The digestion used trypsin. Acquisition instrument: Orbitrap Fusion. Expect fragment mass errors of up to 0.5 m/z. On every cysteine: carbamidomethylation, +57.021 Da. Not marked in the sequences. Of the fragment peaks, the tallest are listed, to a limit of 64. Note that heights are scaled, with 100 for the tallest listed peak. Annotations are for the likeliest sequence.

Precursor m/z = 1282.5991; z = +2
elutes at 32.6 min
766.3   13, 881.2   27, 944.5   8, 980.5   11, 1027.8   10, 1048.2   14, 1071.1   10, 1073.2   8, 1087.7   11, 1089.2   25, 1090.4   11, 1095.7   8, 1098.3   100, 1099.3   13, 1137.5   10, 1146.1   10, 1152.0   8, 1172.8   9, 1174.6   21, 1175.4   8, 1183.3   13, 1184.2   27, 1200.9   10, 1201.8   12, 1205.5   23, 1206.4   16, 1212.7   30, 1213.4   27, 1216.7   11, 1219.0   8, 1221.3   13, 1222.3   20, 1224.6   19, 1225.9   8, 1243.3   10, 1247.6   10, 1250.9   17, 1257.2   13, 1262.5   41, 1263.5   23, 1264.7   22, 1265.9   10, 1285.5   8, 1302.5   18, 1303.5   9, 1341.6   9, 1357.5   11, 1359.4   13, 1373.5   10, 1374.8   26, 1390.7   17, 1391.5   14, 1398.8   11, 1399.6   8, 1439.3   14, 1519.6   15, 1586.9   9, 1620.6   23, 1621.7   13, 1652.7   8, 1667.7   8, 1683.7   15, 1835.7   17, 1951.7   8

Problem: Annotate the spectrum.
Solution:
766.3  y6
881.2  y7
944.5  b9
980.5  y8
1098.3  y19^2+
1174.6  b11 or y21-H2O^2+
1205.5  y10
1206.4  y10 13C
1262.5  y11
1263.5  y11 13C
1285.5  b12-NH3
1302.5  b12
1303.5  b12 13C
1341.6  b13-H2O
1359.4  b13
1373.5  y12-NH3
1390.7  y12
1391.5  y12 13C
1519.6  y13
1620.6  y14
1621.7  y14 13C
1683.7  b16
1835.7  y16

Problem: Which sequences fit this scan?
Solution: VVGNPFDSQTEQGPQVDETQFNK
Estimated confidence: confident, 99%
Other candidates: none in contention

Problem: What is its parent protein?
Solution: Aldehyde dehydrogenase, mitochondrial (ALDH2, P12762), residues 330 to 352.

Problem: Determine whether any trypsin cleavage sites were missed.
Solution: Missed sites: 0.

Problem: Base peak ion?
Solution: For m/z 1098.3, the assignment is y19^2+: the last 19 residues (PFDSQTEQGPQVDETQFNK), charge 2+.